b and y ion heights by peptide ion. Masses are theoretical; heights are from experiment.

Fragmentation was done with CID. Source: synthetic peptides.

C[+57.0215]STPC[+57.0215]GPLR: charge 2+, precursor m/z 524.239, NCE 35
175.119;0.05 (y1)
248.070;0.25 (b2)
288.203;0.03 (y2)
301.658;0.02 (y5++)
349.118;0.27 (b3)
350.184;0.18 (y6++)
385.256;0.05 (y3)
400.708;0.15 (y7++)
442.277;0.14 (y4)
444.224;0.01 (y8++)
446.170;0.01 (b4)
602.308;0.05 (y5)
606.201;0.04 (b5)
663.223;0.01 (b6)
699.361;1.00 (y6)
760.275;0.01 (b7)
800.408;0.28 (y7)
873.359;0.05 (b8)
887.440;0.02 (y8)

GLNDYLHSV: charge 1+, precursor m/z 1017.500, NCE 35
342.177;0.17 (y3)
400.183;0.01 (b4)
455.261;0.06 (y4)
563.246;0.04 (b5)
618.325;0.09 (y5)
676.330;0.08 (b6)
733.352;0.04 (y6)
813.389;1.00 (b7)
847.394;0.08 (y7)
900.421;0.73 (b8)
960.479;0.01 (y8)

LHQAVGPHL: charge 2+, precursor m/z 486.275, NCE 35
212.121;0.01 (y4++)
251.150;1.00 (b2)
261.655;0.01 (y5++)
269.161;0.08 (y2)
275.161;0.01 (b5++)
297.174;0.01 (y6++)
303.672;0.01 (b6++)
352.198;0.01 (b7++)
361.203;0.03 (y7++)
366.214;0.06 (y3)
379.209;0.25 (b3)
420.727;0.61 (b8++)
423.235;0.36 (y4)
429.733;0.96 (y8++)
450.246;0.11 (b4)
522.303;0.17 (y5)
549.314;0.29 (b5)
593.341;0.38 (y6)
606.336;0.05 (b6)
703.389;0.18 (b7)
721.399;0.87 (y7)
840.448;0.01 (b8)
858.458;0.01 (y8)

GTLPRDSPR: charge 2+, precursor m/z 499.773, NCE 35
159.076;0.01 (b2)
175.119;0.13 (y1)
263.161;0.01 (b5++)
272.160;0.04 (b3)
272.172;0.04 (y2)
315.670;0.01 (y5++)
320.674;0.01 (b6++)
359.204;0.85 (y3)
364.190;0.09 (b7++)
364.196;0.09 (y6++)
369.213;0.01 (b4)
420.738;0.03 (y7++)
471.262;0.01 (y8++)
474.231;0.06 (y4)
525.314;0.03 (b5)
630.332;0.01 (y5)
640.341;1.00 (b6)
727.373;0.08 (b7)
727.385;0.08 (y6)
824.426;0.03 (b8)
840.469;0.01 (y7)

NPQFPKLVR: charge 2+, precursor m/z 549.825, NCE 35
175.119;0.04 (y1)
212.103;0.02 (b2)
258.187;0.01 (y4++)
274.187;0.03 (y2)
306.713;0.03 (y5++)
340.162;0.12 (b3)
380.247;0.01 (y6++)
387.271;0.05 (y3)
413.235;0.01 (b7++)
444.277;0.29 (y7++)
462.769;0.01 (b8++)
487.230;0.12 (b4)
492.803;1.00 (y8++)
515.366;0.03 (y4)
584.283;0.01 (b5)
612.419;0.62 (y5)
712.378;0.01 (b6)
759.488;0.53 (y6)
825.462;0.01 (b7)
887.546;0.11 (y7)
924.530;0.06 (b8)
984.599;0.01 (y8)

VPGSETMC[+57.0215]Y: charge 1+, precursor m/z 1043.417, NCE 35
341.182;0.01 (b4)
342.112;0.09 (y2)
470.225;0.17 (b5)
473.152;0.05 (y3)
571.272;0.10 (b6)
574.200;0.04 (y4)
702.313;0.44 (b7)
703.243;0.04 (y5)
790.275;0.03 (y6)
847.296;0.07 (y7)
862.343;0.44 (b8)
944.349;1.00 (y8)

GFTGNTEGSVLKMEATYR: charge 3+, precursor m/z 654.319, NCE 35
205.097;0.04 (b2)
306.145;0.07 (b3)
320.158;0.03 (y5++)
338.182;0.01 (y2)
363.166;0.01 (b4)
385.679;0.03 (y6++)
439.230;0.10 (y3)
449.726;0.09 (y7++)
477.209;0.06 (b5)
506.268;0.08 (y8++)
510.267;0.14 (y4)
555.802;0.07 (y9++)
578.257;0.08 (b6)
596.304;0.09 (b12++)
599.318;0.07 (y10++)
627.829;0.27 (y11++)
639.310;0.17 (y5)
661.824;0.03 (b13++)
692.350;0.17 (y12++)
707.299;0.04 (b7)
726.345;0.07 (b14++)
742.874;0.38 (y13++)
761.864;0.05 (b15++)
764.321;0.01 (b8)
770.350;0.19 (y6)
799.896;0.09 (y14++)
812.388;0.03 (b16++)
828.406;0.81 (y15++)
851.353;0.03 (b9)
878.930;1.00 (y16++)
893.919;0.13 (b17++)
898.445;0.04 (y7)
950.421;0.01 (b10)
952.465;0.02 (y17++)
1011.529;0.02 (y8)
1063.505;0.04 (b11)
1110.598;0.01 (y9)
1197.630;0.01 (y10)
1254.651;0.01 (y11)

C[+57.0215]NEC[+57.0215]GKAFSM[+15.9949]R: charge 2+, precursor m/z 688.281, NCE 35
275.081;0.18 (b2)
314.150;0.01 (y5++)
322.154;0.04 (y2)
375.139;0.01 (b6++)
378.197;0.01 (y6++)
404.123;0.35 (b3)
406.708;0.01 (y7++)
409.186;0.29 (y3)
410.657;0.04 (b7++)
484.192;0.01 (b8++)
486.723;0.17 (y8++)
527.708;0.02 (b9++)
551.244;0.18 (y9++)
556.255;0.47 (y4)
564.154;0.27 (b4)
601.225;0.06 (b10++)
608.266;0.16 (y10++)
621.176;0.09 (b5)
627.292;1.00 (y5)
749.271;0.26 (b6)
755.387;0.12 (y6)
812.408;0.47 (y7)
820.308;0.23 (b7)
967.376;0.27 (b8)
972.439;0.45 (y8)
1054.408;0.05 (b9)
1101.482;0.15 (y9)
1201.443;0.05 (b10)
1215.525;0.01 (y10)

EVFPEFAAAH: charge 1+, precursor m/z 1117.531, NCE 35
369.188;0.09 (y4)
376.187;0.01 (b3)
473.239;0.08 (b4)
516.257;0.56 (y5)
602.282;0.05 (b5)
645.299;0.14 (y6)
742.352;1.00 (y7)
749.350;0.06 (b6)
820.388;0.26 (b7)
889.420;0.50 (y8)
891.425;0.50 (b8)
962.462;0.88 (b9)
988.489;0.12 (y9)

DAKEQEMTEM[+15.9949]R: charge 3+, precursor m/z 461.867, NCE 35
158.087;0.04 (b3++)
175.119;0.28 (y1)
187.071;0.12 (b2)
226.102;0.14 (y3++)
276.626;0.17 (y4++)
286.637;0.06 (b5++)
315.166;0.07 (b3)
322.154;0.18 (y2)
342.146;0.30 (y5++)
351.159;0.24 (b6++)
416.679;0.42 (b7++)
444.209;0.66 (b4)
451.197;0.73 (y3)
531.724;0.09 (b9++)
535.218;0.14 (y8++)
552.245;1.00 (y4)
572.267;0.28 (b5)
599.266;0.47 (y9++)
605.242;0.33 (b10++)
634.784;0.10 (y10++)
683.285;0.15 (y5)
701.310;0.37 (b6)
812.328;0.02 (y6)
832.351;0.06 (b7)
933.398;0.01 (b8)
940.386;0.01 (y7)
1062.441;0.01 (b9)